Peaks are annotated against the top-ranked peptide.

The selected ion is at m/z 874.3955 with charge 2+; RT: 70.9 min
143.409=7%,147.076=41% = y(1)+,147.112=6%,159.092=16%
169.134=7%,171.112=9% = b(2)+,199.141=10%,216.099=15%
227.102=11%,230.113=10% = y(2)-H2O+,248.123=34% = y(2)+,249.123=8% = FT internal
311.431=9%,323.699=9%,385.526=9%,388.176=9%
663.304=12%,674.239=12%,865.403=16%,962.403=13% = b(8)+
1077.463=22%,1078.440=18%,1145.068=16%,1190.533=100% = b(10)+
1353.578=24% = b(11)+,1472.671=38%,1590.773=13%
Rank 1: IGEEFDRDLDYFTQ
Certainty: strong, 90%
Next best: none
Modifications: none; Elemental formula: C78H110N18O28; Theoretical neutral mass: 1746.7737 Da; Error: +1.6 ppm; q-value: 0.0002; Source protein: Uncharacterized protein (MMYC01_205783, A0A175W2B6); Observed mass: 1746.776 Da; Peptide ends: one end was not made by the enzyme; Residues the ladder does not order: I1-G2, E3-D8, L9-D10

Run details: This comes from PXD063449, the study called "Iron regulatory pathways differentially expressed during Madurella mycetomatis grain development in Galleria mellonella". The biological source of the sample is Madurella mycetomatis. The sample: strain: MM55; material: mycelia; treatment: iron limitation; time: 7 days; medium: iron-deplete yeast nitrogen base with glucose and glutamine, pH 6.5; extract: SDS lysate, FASP tryptic digest. Peptides were generated by digestion with trypsin. Note that the data were acquired on Q Exactive with HCD fragmentation.